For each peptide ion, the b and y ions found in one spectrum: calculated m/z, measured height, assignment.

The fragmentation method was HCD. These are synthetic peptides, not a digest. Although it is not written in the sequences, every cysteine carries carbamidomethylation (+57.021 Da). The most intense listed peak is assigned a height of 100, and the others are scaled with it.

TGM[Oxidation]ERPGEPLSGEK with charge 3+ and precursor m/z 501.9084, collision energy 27
147.1128 6 y1
159.0764 20 b2
296.1314 5 b5^2
306.1118 3 b3
315.6765 34 y6^2
333.1768 4 y3
344.6578 2 b6^2
373.1685 2 b7^2
420.2089 13 y4
437.6898 16 b8^2
457.2349 4 y9^2
486.2162 3 b9^2
533.2930 7 y5
535.2855 10 y10^2
591.2555 3 b5
599.8068 42 y11^2
630.3457 32 y6
673.3245 81 y12^2
679.3063 2 b13^2
701.8352 100 y13^2
745.3298 1 b7
816.4098 2 y8
874.3723 12 b8
913.4625 7 y9

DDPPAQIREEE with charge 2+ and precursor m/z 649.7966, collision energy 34
148.0604 6 y1
231.0612 3 b2
328.1139 3 b3
425.1667 2 b4
486.2433 21 y8^2
534.7697 100 y9^2
562.2467 4 y4
675.3308 5 y5
803.3893 5 y6
874.4265 7 y7
971.4792 27 y8
1068.5320 3 y9

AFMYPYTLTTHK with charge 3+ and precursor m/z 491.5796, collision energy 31
147.1128 9 y1
219.1128 27 b2
284.1717 10 y2
350.1533 7 b3
385.2194 8 y3
432.2347 3 y7^2
480.7611 100 y8^2
486.2671 19 y4
562.2928 27 y9^2
599.3511 14 y5
700.3988 45 y6
863.4622 25 y7
960.5149 72 y8
1123.5782 7 y9

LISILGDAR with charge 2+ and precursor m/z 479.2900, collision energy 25
227.1754 36 b2
246.1561 16 y2
314.2074 12 b3
361.1830 2 y3
366.2060 1 y7^2
418.2045 25 y4
422.7480 2 y8^2
427.2915 6 b4
531.2885 29 y5
540.3755 1 b5
644.3726 9 y6
731.4046 100 y7
844.4887 3 y8

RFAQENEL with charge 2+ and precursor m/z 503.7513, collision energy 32
132.1019 44 y1
252.1399 5 b4^2
261.1445 3 y2
304.1768 14 b2
375.2139 52 b3
438.2039 17 b7^2
503.2725 100 b4
632.3151 69 b5
746.3580 71 b6
875.4006 53 b7

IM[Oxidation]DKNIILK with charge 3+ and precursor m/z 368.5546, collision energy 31
147.1128 100 y1
260.1969 82 y2
261.1267 14 b2
373.2809 32 y3
422.2686 7 y7^2
486.3650 10 y4
495.7863 16 y8^2
504.2487 8 b4
600.4079 15 y5
618.2916 57 b5
731.3756 20 b6

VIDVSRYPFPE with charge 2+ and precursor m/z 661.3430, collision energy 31
148.0604 2 y1
213.1598 18 b2
245.1132 100 y2
328.1867 18 b3
392.1816 2 y3
417.2294 1 b7^2
465.7558 1 b8^2
489.2344 3 y4
652.2977 2 y5
670.3882 5 b6
808.3988 3 y6
833.4516 8 b7
895.4308 19 y7
930.5043 1 b8
994.4993 10 y8
1077.5728 47 b9
1109.5262 55 y9
1222.6102 3 y10

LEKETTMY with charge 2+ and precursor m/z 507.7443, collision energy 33
182.0812 100 y1
243.1339 12 b2
313.1216 18 y2
351.6871 2 b6^2
371.2289 3 b3
500.2715 11 b4
601.3192 6 b5
702.3668 23 b6
772.3546 23 y6
833.4073 8 b7
901.3972 9 y7

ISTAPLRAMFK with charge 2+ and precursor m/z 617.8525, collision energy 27
147.1128 22 y1
201.1234 22 b2
294.1812 22 y2
302.1711 9 b3
373.2082 9 b4
431.7520 22 y7^2
467.2706 17 y8^2
517.7944 52 y9^2
561.3104 65 y10^2
862.4968 100 y7
933.5339 17 y8
941.5237 17 b9
1034.5815 30 y9
1088.5922 22 b10
1121.6135 26 y10

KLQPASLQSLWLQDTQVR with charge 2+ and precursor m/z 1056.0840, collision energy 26
370.2449 100 b3
503.2936 100 y4
871.4652 50 y15^2
935.4945 50 y16^2
1045.5425 100 y8
1741.9232 100 y15

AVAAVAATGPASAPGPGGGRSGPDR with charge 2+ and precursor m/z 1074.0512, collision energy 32
171.1128 7 b2
175.1190 100 y1
242.1499 22 b3
313.1870 44 b4
387.1987 4 y3
412.2554 19 b5
444.2201 9 y4
483.2926 20 b6
531.2521 12 y5
554.3297 9 b7
555.2759 6 y12^2
655.3774 5 b8
712.3988 5 b9
718.3555 13 y16^2
746.8662 12 y17^2
797.3900 11 y18^2
832.9086 9 y19^2
868.4272 10 y20^2
917.9614 7 y21^2
953.4799 9 y22^2
988.9985 8 y23^2
1038.5579 6 b13
1109.5447 10 y12
1180.5818 4 y13
1492.7251 4 y17
1616.8503 3 b20
1972.9835 25 b24

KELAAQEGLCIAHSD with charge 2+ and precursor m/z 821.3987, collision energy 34
134.0448 2 y1
221.0768 4 y2
258.1448 24 b2
358.1357 100 y3
371.2289 28 b3
385.7058 2 b7^2
414.2165 3 b8^2
429.1729 34 y4
442.2660 24 b4
513.3031 22 b5
542.2569 16 y5
641.3617 10 b6
702.2875 24 y6
711.3639 7 b13^2
754.8799 9 b14^2
770.4043 11 b7
815.3716 9 y7
827.4258 8 b8
872.3931 24 y8
940.5098 14 b9
1001.4357 16 y9
1100.5405 13 b10
1129.4943 7 y10
1200.5314 20 y11
1213.6245 7 b11
1271.5685 13 y12
1284.6616 18 b12
1384.6526 8 y13

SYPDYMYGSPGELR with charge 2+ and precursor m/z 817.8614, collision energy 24
175.1190 1 y1
251.1026 5 b2
288.2030 3 y2
348.1554 2 b3
571.3198 12 y5
626.2457 2 b5
658.3519 5 y6
692.8137 100 y12^2
715.3734 25 y7
757.2861 2 b6
774.3454 2 y13^2
878.4366 26 y8
1009.4772 14 y9
1172.5405 8 y10
1287.5674 4 y11
1384.6201 12 y12

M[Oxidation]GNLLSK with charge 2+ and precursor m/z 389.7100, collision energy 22
147.1128 39 y1
205.0641 16 b2
234.1448 100 y2
319.1071 12 b3
347.2289 39 y3
432.1911 19 b4
460.3130 18 y4
545.2752 11 b5
574.3559 21 y5
631.3774 54 y6